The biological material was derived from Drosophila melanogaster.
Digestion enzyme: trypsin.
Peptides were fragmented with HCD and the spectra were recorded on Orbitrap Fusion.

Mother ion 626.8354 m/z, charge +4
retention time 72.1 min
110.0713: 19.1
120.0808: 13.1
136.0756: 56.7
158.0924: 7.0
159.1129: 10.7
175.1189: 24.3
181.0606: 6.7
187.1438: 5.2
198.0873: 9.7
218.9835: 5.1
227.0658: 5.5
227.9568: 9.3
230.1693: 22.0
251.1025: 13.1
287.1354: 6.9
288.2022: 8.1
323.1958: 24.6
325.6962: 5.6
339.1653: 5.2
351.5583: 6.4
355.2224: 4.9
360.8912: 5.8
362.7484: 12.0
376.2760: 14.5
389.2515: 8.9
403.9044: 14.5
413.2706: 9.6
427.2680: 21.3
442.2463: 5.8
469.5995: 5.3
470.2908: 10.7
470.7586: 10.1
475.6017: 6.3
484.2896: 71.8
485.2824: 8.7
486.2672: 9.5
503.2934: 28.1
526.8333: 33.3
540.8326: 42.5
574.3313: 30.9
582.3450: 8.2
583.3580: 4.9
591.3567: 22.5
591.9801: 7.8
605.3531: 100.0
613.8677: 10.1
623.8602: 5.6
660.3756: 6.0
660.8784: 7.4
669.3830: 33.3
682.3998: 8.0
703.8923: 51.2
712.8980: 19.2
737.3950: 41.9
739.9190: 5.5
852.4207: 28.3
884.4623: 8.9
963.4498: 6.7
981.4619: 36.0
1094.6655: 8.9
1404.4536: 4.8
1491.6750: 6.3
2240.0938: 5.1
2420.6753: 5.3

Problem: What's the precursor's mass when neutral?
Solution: M = (m/z − 1.00728) × 4 = 2503.312 Da.

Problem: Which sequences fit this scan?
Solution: [TMT6plex]-K[TMT6plex]HENLEQSVEDYANTIR (very high)

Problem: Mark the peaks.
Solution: [(110.07, "Imm-H"), (136.08, "Imm-Y"), (158.09, "y_1-NH3"), (175.12, "y_1"), (230.17, "whole tag"), (287.14, "int(ANT)"), (288.20, "y_2"), (323.20, "b_4+++"), (360.89, "b_5+++"), (362.75, "b_2++"), (389.25, "y_3"), (403.90, "b_6+++"), (427.27, "b_3++"), (475.60, "b_8+++"), (484.29, "b_4++"), (485.28, "y_4-H2O"), (486.27, "y_4-NH3"), (503.29, "y_4"), (540.83, "b_5++"), (574.33, "y_5"), (605.35, "b_6++"), (660.38, "b_7-H2O++"), (660.88, "b_7-H2O++ isotope"), (669.38, "b_7++"), (703.89, "b_8-H2O++"), (712.90, "b_8++"), (737.40, "y_6"), (852.42, "y_7"), (884.46, "b_11++"), (963.45, "y_8-H2O"), (981.46, "y_8")]